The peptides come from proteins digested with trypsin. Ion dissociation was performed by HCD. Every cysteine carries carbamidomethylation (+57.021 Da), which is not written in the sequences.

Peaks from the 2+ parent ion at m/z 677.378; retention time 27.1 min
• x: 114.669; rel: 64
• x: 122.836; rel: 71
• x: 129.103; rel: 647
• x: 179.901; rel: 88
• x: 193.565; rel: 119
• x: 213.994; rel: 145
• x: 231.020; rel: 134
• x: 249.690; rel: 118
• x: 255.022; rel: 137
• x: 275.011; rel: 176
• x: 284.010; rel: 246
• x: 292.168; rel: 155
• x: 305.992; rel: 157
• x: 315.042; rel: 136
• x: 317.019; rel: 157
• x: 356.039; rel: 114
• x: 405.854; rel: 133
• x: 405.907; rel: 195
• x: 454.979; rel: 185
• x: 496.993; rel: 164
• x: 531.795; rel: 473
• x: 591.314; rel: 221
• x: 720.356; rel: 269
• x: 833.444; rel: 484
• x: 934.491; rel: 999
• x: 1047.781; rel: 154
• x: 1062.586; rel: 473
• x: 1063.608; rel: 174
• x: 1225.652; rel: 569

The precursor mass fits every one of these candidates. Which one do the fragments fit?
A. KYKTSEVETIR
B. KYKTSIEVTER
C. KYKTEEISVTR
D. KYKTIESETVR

Answer: D

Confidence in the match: 0.99
Peak annotations:
m/z 591.314: y5
m/z 720.356: y6
m/z 833.444: y7
m/z 934.491: y8
m/z 1062.586: y9
m/z 531.795: y9^2
m/z 1225.652: y10
m/z 292.168: b2